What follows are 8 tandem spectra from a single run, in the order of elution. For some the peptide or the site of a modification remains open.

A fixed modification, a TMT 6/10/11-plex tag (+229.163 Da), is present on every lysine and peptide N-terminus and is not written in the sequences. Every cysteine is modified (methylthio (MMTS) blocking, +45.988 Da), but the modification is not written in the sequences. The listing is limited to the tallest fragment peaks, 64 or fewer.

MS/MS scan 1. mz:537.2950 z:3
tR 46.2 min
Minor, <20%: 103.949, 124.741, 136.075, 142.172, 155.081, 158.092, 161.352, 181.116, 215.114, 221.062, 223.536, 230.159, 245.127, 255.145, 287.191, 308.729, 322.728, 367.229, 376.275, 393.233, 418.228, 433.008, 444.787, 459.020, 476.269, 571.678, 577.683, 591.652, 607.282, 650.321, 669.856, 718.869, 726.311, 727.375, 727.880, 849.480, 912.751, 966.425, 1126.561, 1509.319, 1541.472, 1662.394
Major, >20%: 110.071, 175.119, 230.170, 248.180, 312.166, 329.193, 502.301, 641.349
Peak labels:
m/z 175.12: y1 +R
m/z 329.19: y3 +GP
m/z 607.28: y5 +YN[Deamidated]
m/z 966.43: y8 +PFD
m/z 287.19: b1 +G
m/z 322.73: b2++ +K
m/z 444.79: b4++ +PF
m/z 502.30: b5++ +D
m/z 641.35: b7++ +YN[Deamidated]
m/z 669.86: b8++ +G
m/z 158.09: y1-NH3
m/z 255.15: y2-NH3
m/z 312.17: y3-NH3
m/z 155.08: internal-GP
m/z 245.13: internal-PF
m/z 136.08: Y immonium
m/z 230.17: tag ion
Best hit: GKPFDYN[Deamidated]GPR (confident, 99%)

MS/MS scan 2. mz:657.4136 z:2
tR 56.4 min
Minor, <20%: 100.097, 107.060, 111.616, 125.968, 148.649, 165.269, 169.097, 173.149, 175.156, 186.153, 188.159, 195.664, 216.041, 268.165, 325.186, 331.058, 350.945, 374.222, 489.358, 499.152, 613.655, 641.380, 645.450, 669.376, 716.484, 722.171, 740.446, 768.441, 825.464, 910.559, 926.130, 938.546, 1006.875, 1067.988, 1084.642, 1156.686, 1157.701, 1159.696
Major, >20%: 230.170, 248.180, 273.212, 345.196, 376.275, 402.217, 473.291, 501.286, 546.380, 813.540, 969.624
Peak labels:
m/z 376.28: y1 +K
m/z 489.36: y2 +L
m/z 546.38: y3 +G
m/z 645.45: y4 +V
m/z 716.48: y5 +A
m/z 813.54: y6 +P
m/z 969.62: y8 +GV
m/z 345.20: b1 +N[Deamidated]
m/z 402.22: b2 +G
m/z 501.29: b3 +V
m/z 669.38: b5 +PA
m/z 768.44: b6 +V
m/z 825.46: b7 +G
m/z 938.55: b8 +L
m/z 374.22: a2
m/z 473.29: a3
m/z 641.38: a5
m/z 740.45: a6
m/z 910.56: a8
m/z 169.10: internal-PA
m/z 268.17: internal-VPA
m/z 325.19: internal-GVPA
m/z 230.17: tag ion
Best hit: N[Deamidated]GVPAVGLK (confident, 99%)

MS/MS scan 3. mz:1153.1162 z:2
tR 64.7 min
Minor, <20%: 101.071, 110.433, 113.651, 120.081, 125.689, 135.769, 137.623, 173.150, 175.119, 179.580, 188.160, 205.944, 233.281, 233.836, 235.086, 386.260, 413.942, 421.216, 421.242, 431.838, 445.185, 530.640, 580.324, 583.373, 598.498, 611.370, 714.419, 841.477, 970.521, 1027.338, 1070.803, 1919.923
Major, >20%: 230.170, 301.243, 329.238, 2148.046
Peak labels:
m/z 175.12: y1 +R
m/z 329.24: b1 +V
m/z 386.26: b2 +G
m/z 611.37: b4 +PQ
m/z 841.48: b6 +MV
m/z 970.52: b7 +E
m/z 301.24: a1
m/z 583.37: a4
m/z 101.07: Q immonium
m/z 120.08: F immonium
m/z 230.17: tag ion
Best hit: VGPQMVEVQSQQFQINSR with an M+1 precursor (leaning, 65%); something else (doubtful, 35%)

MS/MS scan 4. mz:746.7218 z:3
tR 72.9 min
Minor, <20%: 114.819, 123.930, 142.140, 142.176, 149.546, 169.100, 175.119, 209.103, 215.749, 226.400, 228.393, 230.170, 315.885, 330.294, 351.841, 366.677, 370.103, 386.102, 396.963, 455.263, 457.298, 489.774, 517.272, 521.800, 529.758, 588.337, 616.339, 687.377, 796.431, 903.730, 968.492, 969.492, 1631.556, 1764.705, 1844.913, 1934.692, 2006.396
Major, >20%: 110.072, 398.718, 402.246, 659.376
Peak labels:
m/z 175.12: y1 +R
m/z 402.25: y4 +GVA
m/z 517.27: y5 +N[Deamidated]
m/z 616.34: y6 +V
m/z 687.38: y7 +A
m/z 968.49: y10 +GSH
m/z 457.30: b2 +IN
m/z 588.34: b3 +M
m/z 659.38: b4 +A
m/z 796.43: b5 +H
m/z 398.72: b5++
m/z 455.26: b6++ +L
m/z 529.76: b7++ +C
m/z 209.10: internal-AH
m/z 110.07: H immonium
m/z 230.17: tag ion
m/z 969.49: y10 13C
Best hit: INMAHLCVIGSHAVN[Deamidated]GVAR (confident, 99%)

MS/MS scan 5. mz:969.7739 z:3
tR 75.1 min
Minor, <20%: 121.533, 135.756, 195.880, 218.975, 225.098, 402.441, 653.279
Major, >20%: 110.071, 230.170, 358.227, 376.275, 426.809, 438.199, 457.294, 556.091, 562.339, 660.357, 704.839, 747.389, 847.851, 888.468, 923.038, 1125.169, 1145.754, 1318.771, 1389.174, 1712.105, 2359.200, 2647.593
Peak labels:
m/z 376.28: y1 +K
m/z 562.34: y3 +GE
m/z 888.47: y5 +YY
m/z 660.36: b4
m/z 747.39: b5 +S
m/z 704.84: b11++
m/z 438.20: internal-PPQD
m/z 110.07: H immonium
m/z 230.17: tag ion
Best hit: MLADSPPQDHSCCAGALYYGEK with an M+1 precursor (fairly confident, 90%)

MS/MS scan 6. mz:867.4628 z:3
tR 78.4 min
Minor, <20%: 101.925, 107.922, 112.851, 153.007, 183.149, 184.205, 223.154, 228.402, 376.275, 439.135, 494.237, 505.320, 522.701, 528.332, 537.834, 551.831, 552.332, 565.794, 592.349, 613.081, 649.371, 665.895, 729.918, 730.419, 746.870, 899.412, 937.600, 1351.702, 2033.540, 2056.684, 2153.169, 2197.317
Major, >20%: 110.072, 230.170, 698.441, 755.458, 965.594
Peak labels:
m/z 376.28: y1 +K
m/z 505.32: y2 +E
m/z 592.35: y3 +S
m/z 649.37: y4 +G
m/z 899.41: y6 +CT
m/z 528.33: b3 +LGQ
m/z 698.44: b5 +GI
m/z 755.46: b6 +G
m/z 965.59: b8 +PI
m/z 551.83: b9++ +H
m/z 729.92: b12++ +LNE
m/z 937.60: a8
m/z 494.24: internal-HLNE
m/z 110.07: H immonium
m/z 230.17: tag ion
m/z 552.33: b9++ 13C
m/z 730.42: b12++ 13C
Best hit: LGQGIGPIHLNEIECTGSEK with an M+1 precursor (confident, 98%)

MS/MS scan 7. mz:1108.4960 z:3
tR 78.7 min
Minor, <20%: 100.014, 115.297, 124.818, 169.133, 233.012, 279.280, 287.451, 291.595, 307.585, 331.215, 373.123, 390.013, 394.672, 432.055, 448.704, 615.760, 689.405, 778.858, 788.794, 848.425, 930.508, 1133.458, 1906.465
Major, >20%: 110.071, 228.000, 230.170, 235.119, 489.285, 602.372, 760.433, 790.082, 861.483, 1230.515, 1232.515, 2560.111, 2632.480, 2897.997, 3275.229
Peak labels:
m/z 1133.46: y8
m/z 1230.52: y9 +P
m/z 615.76: y9++
m/z 331.22: b1 +T
m/z 489.29: b3 +SA
m/z 602.37: b4 +L
m/z 689.41: b5 +S
m/z 760.43: b6 +A
m/z 861.48: b7 +T
m/z 930.51: b8-H2O
m/z 235.12: internal-HP
m/z 110.07: H immonium
m/z 230.17: tag ion
Best hit: TSALSATSCESDSPFPVHPGTAECCTK with an M+1 precursor (fairly confident, 90%)

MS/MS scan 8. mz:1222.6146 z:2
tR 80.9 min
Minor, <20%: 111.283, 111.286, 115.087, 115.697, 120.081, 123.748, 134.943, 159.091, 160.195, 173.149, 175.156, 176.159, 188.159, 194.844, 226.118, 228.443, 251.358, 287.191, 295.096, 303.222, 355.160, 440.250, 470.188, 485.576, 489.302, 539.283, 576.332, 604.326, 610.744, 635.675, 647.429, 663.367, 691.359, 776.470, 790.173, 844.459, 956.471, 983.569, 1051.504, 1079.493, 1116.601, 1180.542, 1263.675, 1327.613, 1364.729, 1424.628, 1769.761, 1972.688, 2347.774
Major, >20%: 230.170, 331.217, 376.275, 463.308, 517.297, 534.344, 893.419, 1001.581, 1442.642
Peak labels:
m/z 376.28: y1 +K
m/z 463.31: y2 +S
m/z 534.34: y3 +A
m/z 647.43: y4 +L
m/z 776.47: y5 +E
m/z 1001.58: y7 +PQ
m/z 1116.60: y8 +D
m/z 1263.68: y9 +F
m/z 1364.73: y10 +T
m/z 331.22: b1 +T
m/z 517.30: b2 +W
m/z 604.33: b3 +S
m/z 691.36: b4 +S
m/z 893.42: b6 +SD
m/z 1079.49: b7 +W
m/z 1180.54: b8 +T
m/z 1327.61: b9 +F
m/z 1442.64: b10 +D
m/z 983.57: y7-H2O
m/z 1424.63: b10-H2O
m/z 303.22: a1
m/z 489.30: a2
m/z 576.33: a3
m/z 663.37: a4
m/z 1051.50: a7
m/z 226.12: internal-PQ
m/z 355.16: internal-PQE
m/z 470.19: internal-DPQE
m/z 539.28: internal-PQELA
m/z 120.08: F immonium
m/z 159.09: W immonium
m/z 230.17: tag ion
Best hit: TWSSSDWTFDPQELASK with an M+1 precursor (confident, 99%)

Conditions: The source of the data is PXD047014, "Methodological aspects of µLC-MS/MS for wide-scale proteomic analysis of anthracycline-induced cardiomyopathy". The sample was sourced from Oryctolagus cuniculus. LV myocardium lysed in SDC/urea, TCEP/MMTS, acetone precipitation, Lys-C/trypsin digestion, TMT 10-plex labelling and pooling, high-pH reversed-phase fractionation, microflow (HALO C18, 1 mm) or nanoflow LC on Q Exactive Plus, positive mode MS2. Experimental condition: strain: New Zealand White; material: left ventricular myocardium; tmt channels: daunorubicin-treated and saline control, 3 animals each. The peptides result from digestion with trypsin. The peptide ions were fragmented by HCD.